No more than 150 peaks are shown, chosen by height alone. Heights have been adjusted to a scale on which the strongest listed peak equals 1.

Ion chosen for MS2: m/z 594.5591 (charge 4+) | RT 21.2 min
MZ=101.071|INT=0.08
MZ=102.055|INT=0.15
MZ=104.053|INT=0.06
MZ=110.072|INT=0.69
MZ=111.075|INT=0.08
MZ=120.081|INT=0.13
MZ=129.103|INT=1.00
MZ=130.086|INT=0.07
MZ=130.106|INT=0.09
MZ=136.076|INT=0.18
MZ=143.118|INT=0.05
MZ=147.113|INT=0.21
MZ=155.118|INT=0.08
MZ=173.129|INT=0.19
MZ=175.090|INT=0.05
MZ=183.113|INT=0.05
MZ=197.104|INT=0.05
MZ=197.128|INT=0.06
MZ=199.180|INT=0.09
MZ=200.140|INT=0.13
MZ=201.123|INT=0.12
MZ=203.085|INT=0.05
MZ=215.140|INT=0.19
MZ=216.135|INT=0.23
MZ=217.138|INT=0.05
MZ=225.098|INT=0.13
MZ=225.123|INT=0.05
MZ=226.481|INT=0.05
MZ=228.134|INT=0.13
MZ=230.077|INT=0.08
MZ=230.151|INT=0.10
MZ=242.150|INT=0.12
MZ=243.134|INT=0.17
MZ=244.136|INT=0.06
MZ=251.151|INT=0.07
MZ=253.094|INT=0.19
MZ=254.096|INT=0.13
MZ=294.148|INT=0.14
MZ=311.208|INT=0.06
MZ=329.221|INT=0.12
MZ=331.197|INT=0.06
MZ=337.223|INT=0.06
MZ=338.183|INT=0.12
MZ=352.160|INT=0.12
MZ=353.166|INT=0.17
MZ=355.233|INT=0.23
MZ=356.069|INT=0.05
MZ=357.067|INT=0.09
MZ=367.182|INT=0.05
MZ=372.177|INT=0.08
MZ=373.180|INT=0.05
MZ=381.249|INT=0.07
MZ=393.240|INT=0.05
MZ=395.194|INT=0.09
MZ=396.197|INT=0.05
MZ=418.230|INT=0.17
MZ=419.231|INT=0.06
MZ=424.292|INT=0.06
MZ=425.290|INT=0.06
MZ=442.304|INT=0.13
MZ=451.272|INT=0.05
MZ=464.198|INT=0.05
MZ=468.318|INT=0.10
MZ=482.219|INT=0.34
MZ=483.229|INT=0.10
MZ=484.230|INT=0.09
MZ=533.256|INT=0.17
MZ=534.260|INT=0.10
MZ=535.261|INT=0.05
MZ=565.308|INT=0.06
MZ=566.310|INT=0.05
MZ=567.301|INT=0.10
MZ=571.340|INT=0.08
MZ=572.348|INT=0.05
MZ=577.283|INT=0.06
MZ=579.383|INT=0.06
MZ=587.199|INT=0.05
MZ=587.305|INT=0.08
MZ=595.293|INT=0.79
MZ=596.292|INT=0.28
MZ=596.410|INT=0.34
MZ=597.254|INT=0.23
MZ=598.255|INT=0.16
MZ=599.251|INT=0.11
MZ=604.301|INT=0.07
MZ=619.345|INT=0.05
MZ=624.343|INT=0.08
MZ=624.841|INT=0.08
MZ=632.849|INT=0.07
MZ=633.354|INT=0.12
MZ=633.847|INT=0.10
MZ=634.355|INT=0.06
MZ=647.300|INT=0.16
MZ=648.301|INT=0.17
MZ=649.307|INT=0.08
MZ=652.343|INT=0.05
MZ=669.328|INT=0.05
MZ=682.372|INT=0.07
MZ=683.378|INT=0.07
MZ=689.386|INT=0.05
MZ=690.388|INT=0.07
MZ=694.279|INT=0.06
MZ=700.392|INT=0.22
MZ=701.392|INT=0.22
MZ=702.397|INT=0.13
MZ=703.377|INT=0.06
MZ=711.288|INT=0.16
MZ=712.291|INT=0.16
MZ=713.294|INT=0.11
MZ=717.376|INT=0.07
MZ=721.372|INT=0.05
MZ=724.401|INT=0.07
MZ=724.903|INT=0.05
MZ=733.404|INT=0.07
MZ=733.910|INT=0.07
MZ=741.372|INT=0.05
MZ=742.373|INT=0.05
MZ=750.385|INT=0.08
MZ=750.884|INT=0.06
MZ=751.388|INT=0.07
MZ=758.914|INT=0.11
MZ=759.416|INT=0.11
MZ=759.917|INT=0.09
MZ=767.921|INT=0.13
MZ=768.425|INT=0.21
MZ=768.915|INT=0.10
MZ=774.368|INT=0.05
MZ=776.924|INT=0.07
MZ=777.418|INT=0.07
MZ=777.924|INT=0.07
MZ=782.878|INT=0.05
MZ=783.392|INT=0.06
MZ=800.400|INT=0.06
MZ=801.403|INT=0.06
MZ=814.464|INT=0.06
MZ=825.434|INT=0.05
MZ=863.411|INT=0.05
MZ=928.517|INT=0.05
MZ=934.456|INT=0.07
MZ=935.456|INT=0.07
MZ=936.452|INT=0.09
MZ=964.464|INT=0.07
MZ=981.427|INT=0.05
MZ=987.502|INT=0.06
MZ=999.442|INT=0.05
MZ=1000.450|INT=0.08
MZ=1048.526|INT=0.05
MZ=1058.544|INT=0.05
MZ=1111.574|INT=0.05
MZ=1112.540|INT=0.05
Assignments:
147.11 → y1
294.15 → y2
395.19 → y3
482.22 → y4
597.25 → y5
711.29 → y6
201.12 → b2
329.22 → b3
442.30 → b4
571.34 → b5
700.39 → b6
632.85 → b11++
689.39 → b12++
129.10 → y1-H2O
130.09 → y1-NH3
230.15 → y2-CH4SO
331.20 → y3-CH4SO
418.23 → y4-CH4SO
533.26 → y5-CH4SO
647.30 → y6-CH4SO
694.28 → y6-NH3
981.43 → y9-NH3
183.11 → b2-H2O
311.21 → b3-H2O
424.29 → b4-H2O
682.37 → b6-H2O
624.34 → b11-NH3++
724.40 → b13-NH3++
767.92 → b14-NH3++
173.13 → a2
338.18 → int. LSH
372.18 → int. LEE
102.06 → E immonium
104.05 → M immonium
110.07 → H immonium
111.08 → H immonium 13C
130.11 → y1-H2O 13C
419.23 → y4-CH4SO 13C
534.26 → y5-CH4SO 13C
535.26 → y5-CH4SO 13C2
572.35 → b5 13C
598.26 → y5 13C
624.84 → b11-NH3++ 13C
724.90 → b13-NH3++ 13C
768.43 → b14-NH3++ 13C
Interpretation: LSKLEEINLSHLSSLNDSTM(+15.99)K
Posterior probability: 0.99
PTMs: oxidation on M20; Elemental formula: C100H171N27O37S; Monoisotopic mass: 2374.2050 Da; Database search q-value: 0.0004; Protein match: Protein DIA2 (DIA2, Q08496); Taxon: Saccharomyces cerevisiae; Order not shown by the fragments: L1-S2, I7-H11, S13-L15

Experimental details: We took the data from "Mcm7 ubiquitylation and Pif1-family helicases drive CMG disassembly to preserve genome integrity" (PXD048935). Taxon: Saccharomyces cerevisiae. Sample conditions: strain: W303 background; material: cell extract immunoprecipitate; time: mid S-phase; extract: IgG immunoprecipitation, gel lane cut into 40 slices. Digestion: trypsin. Run on Orbitrap Exploris 480.